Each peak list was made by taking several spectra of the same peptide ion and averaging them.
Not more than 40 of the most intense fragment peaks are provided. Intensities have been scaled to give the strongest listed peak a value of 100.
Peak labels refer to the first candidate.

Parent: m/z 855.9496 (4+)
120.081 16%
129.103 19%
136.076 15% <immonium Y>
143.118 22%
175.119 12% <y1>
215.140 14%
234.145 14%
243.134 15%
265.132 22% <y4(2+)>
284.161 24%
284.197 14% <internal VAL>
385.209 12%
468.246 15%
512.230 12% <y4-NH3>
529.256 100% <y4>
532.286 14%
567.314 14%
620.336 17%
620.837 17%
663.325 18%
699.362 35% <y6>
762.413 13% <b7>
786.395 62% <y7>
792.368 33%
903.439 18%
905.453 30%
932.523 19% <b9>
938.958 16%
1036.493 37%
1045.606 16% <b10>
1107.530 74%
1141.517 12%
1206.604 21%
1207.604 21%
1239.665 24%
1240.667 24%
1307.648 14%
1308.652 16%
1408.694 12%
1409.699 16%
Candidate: VTDHPLVVALC[+57.0215]QAYGKPLVSTSANLSGLPPC[+57.0215]R
Match confidence: 0.90
Modifications: carbamidomethylation on C11 and carbamidomethylation on C31 | Molecular formula: C150H246N42O45S2 | Calculated monoisotopic mass: 3419.7694 Da | Matched intensity: 35% | Species: Escherichia coli

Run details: The biological material was derived from Escherichia coli. Fragmentation type: HCD.